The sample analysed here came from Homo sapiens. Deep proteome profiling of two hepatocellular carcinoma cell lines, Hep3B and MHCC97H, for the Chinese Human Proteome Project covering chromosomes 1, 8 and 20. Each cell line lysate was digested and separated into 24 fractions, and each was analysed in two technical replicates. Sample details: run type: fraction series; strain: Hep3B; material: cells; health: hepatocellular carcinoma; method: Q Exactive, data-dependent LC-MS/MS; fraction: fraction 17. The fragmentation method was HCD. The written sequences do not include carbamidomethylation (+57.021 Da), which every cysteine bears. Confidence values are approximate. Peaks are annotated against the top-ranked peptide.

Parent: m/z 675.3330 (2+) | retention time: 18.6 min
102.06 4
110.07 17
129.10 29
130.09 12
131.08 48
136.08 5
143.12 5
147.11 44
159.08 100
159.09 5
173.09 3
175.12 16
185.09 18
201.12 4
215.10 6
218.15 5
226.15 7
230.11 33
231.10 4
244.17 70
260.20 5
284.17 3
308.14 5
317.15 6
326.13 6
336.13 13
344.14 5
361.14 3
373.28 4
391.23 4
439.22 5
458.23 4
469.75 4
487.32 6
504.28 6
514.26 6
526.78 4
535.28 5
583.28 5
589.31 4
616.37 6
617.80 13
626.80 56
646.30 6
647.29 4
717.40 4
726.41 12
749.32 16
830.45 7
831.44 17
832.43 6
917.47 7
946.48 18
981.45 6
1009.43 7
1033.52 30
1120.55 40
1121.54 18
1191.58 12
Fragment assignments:
imm(E)	102.06
y1-H2O+	129.10
y1-NH3+	130.09
a2+	131.08
y1+	147.11
b2+	159.08
b3+	230.11
internal TE	231.10
y2+	260.20
b4+	317.15
internal ASSD	361.14
y3+	373.28
internal TENL	458.23
y4+	487.32
y5+	616.37
y6+	717.40
y7+	831.44
y8+	946.48
y9+	1033.52
y10+	1120.55
y11+	1191.58
First choice: SAASSDNTENLIK
Chance of being right: 0.99
Molecular formula: C54H92N16O24
Theoretical neutral mass: 1348.6470 Da
Intensity explained: 52%
Bond coverage: 11 of 12
Source protein: Phosphatidylinositol 3-kinase regulatory subunit alpha (PIK3R1, P27986)
Location: 276-288
Order taken from the database: S1-A2